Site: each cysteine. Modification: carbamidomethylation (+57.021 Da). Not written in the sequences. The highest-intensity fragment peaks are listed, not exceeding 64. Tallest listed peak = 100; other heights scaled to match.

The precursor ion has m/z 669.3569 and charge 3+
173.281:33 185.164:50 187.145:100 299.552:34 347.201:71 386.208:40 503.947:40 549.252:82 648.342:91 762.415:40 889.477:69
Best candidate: TIFGAALGSEGLGALVSDTAR
Estimated probability: 60%
Close rivals: other [40%]
Precursor neutral mass: 2005.049 Da
Identified fragments: a(2) 187.145, y(6) 648.342, y(5) 549.252, y(3) 347.201, y(9) 889.477

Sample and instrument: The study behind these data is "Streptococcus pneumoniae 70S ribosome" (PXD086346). Material from Streptococcus pneumoniae TIGR4 was analysed. Sample conditions: strain: TIGR4; material: purified 70S ribosome; genotype: wild type; extract: in-gel trypsin digest, three gel slices. Enzyme used for proteolysis: trypsin. The instrument used was Q Exactive HF.